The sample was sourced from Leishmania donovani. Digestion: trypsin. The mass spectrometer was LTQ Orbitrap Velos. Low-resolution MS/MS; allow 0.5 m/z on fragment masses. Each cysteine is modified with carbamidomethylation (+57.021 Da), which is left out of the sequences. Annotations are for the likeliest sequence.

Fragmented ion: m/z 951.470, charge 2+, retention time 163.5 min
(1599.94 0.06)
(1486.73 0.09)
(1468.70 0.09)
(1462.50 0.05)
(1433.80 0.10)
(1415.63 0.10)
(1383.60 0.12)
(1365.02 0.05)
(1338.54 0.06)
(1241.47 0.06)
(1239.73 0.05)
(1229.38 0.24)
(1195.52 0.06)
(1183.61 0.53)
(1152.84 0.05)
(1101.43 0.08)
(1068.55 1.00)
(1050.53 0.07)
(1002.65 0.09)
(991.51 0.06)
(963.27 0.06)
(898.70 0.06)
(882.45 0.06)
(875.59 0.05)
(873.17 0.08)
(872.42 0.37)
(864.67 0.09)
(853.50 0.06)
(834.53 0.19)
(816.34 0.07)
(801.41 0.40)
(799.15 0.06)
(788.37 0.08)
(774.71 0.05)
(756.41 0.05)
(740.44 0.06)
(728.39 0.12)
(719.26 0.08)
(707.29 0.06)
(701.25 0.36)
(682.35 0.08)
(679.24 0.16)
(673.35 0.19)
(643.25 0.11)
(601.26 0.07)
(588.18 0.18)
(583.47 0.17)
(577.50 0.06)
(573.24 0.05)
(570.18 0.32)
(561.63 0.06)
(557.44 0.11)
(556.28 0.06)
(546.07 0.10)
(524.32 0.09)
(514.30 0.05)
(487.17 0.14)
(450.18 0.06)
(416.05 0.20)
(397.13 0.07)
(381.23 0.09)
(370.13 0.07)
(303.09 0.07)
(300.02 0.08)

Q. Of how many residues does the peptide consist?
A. A total of 16 residues.

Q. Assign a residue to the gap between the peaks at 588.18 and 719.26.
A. Taking the difference yields 131.08, in agreement with methionine (M), residue mass 131.04.

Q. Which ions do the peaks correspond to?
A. 673.35 is y5, 801.41 is y6, 872.42 is y7, 1068.55 is y9, 1183.61 is y10, 1415.63 is y12, 1486.73 is y13, 487.17 is b4, 588.18 is b5, 719.26 is b6, 1101.43 is b10, 1229.38 is b11, 1050.53 is y9-H2O, 583.47 is y10-H2O^2+, 570.18 is b5-H2O, 701.25 is b6-H2O, 816.34 is b7-H2O, 416.05 is b3 or y3, 1468.70 is y13-H2O or b13-H2O

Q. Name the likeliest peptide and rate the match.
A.
- (+42.01)-MELATMDPVAQQELQR | 99%

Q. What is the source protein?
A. Uncharacterized protein (CGC21_7325, A0A3Q8IFE4), residues 1 to 16; the same sequence is also encoded elsewhere (other genes: 1).